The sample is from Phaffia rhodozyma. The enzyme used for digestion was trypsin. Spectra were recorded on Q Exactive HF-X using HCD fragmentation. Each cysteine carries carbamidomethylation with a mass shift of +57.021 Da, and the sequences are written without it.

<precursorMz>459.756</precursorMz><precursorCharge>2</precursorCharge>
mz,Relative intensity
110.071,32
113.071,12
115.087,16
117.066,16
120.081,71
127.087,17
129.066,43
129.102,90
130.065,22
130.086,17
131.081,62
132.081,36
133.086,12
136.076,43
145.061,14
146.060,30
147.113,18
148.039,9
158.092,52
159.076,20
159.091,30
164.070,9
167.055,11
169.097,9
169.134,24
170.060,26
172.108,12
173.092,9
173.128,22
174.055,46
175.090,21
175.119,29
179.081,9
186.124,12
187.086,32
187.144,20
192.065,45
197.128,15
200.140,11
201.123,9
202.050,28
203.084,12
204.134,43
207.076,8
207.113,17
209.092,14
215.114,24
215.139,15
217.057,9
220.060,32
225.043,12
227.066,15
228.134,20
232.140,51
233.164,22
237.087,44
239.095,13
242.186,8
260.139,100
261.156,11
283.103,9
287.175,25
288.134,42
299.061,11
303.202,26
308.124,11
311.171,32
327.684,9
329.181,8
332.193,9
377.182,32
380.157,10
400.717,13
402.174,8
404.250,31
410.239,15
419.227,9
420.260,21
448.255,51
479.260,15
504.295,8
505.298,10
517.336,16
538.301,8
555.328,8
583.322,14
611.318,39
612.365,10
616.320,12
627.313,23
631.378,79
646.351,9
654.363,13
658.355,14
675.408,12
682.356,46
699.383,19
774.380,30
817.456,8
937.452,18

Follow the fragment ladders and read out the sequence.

Since the precursor at m/z 459.756 has charge 2+, its neutral mass is 917.497 Da.

y series, read from the C-terminus, beginning at water plus a proton (19.018):
y1 147.113: +128.095 = K
y2 204.134: +57.021 = G
y3 303.202: +99.068 = V
y4 404.250: +101.048 = T
y5 517.336: +113.086 = L/I
y6 631.378: +114.042 = N
y7 817.456: +186.078 = W
What remains between the final y ion and the whole peptide (MH+)? 101.05 = T

b series read N-terminus first; origin at a proton (1.007):
b2 288.134: +287.127 = a gap that could be M + R, or T + W
b3 402.174: +114.040 = N

The matched peptide is TWNLTVGK, calculated mass 917.497 Da. These steps cannot tell L from I.

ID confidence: confident
Fragment ions: y1-H2O (129.102), y1-NH3 (130.086), y1 (147.113), imm. W (159.091), y2-H2O (186.124), y2 (204.134), a2 (260.139), b2 (288.134), y3 (303.202), y7-NH3^2+ (400.717), b3 (402.174), y4 (404.250), y5 (517.336), y6 (631.378), y7 (817.456)